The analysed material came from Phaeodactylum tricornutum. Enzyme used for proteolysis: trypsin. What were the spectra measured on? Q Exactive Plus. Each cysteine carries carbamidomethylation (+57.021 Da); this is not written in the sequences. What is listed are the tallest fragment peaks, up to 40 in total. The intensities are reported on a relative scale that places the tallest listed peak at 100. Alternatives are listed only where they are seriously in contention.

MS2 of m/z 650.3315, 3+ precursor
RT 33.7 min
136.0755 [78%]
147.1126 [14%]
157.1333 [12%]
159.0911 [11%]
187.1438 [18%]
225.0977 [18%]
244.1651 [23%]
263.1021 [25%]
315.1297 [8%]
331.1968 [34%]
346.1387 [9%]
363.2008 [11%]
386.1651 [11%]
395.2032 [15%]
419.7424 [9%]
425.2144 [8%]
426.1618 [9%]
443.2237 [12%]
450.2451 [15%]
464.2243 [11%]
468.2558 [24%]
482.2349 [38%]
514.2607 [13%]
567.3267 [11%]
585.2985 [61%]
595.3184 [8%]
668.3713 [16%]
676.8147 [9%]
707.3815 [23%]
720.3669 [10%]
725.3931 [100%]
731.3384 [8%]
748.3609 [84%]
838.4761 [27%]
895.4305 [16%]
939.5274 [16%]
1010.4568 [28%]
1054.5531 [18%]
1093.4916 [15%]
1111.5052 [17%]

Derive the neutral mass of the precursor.
1947.973 Da. Working: subtract the proton mass 1.00728 from the m/z, then multiply by 3.

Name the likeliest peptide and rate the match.
KAQDAAYFDTLGTVHSPK (prob. 0.99)

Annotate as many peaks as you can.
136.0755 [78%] [imm(Y)]
147.1126 [14%] [y1]
157.1333 [12%] [?]
159.0911 [11%] [?]
187.1438 [18%] [?]
225.0977 [18%] [int HS]
244.1651 [23%] [y2]
263.1021 [25%] [int FD]
315.1297 [8%] [int AQD]
331.1968 [34%] [y3]
346.1387 [9%] [?]
363.2008 [11%] [y7^2+]
386.1651 [11%] [int AQDA]
395.2032 [15%] [int GTVH]
419.7424 [9%] [y8^2+]
425.2144 [8%] [b4-18]
426.1618 [9%] [?]
443.2237 [12%] [b4]
450.2451 [15%] [y4-18]
464.2243 [11%] [?]
468.2558 [24%] [y4]
482.2349 [38%] [?]
514.2607 [13%] [b5]
567.3267 [11%] [y5]
585.2985 [61%] [b6]
595.3184 [8%] [?]
668.3713 [16%] [y6]
676.8147 [9%] [?]
707.3815 [23%] [y7-18]
720.3669 [10%] [a7]
725.3931 [100%] [y7]
731.3384 [8%] [b7-17]
748.3609 [84%] [b7]
838.4761 [27%] [y8]
895.4305 [16%] [b8]
939.5274 [16%] [y9]
1010.4568 [28%] [b9]
1054.5531 [18%] [y10]
1093.4916 [15%] [b10-18]
1111.5052 [17%] [b10]